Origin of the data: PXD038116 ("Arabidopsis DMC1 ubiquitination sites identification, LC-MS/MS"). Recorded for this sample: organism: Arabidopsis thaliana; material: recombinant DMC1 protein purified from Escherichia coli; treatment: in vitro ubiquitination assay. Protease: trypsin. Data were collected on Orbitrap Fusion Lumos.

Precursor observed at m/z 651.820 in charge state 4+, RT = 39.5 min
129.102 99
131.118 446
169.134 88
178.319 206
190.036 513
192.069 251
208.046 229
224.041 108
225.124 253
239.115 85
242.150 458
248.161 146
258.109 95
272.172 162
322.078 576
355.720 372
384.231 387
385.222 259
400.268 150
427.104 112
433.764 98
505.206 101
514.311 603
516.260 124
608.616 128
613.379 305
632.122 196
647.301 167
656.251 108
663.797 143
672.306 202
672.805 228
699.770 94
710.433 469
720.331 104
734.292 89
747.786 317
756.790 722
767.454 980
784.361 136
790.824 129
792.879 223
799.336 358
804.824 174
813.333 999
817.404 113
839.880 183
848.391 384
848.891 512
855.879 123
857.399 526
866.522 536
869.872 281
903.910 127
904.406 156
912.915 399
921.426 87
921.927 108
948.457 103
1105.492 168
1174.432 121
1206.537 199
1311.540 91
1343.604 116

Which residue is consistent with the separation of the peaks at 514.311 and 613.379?
The residue matching the gap of 99.068 is valine (V), residue mass 99.068.

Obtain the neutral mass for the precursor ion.
By the relation M = (m/z − 1.00728) × 4, M is 2603.251 Da.

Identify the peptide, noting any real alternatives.
#1 C[+71.0371]SDKYFDEDHSNLIVGPVNKPR (99%)

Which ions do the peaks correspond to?
y2 at 272.172, y6++ at 355.720, y7++ at 384.231, y3 at 400.268, y8++ at 433.764, b4 at 505.206, y4 at 514.311, y5 at 613.379, b10++ at 656.251, b11++ at 699.770, y6 at 710.433, b12-H2O++ at 747.786, b12++ at 756.790, y7 at 767.454, b13-NH3++ at 804.824, b13++ at 813.333, y8 at 866.522, b14++ at 869.872, b9 at 1174.432

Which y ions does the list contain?
y2, y3, y4, y5, y6, y7 and y8.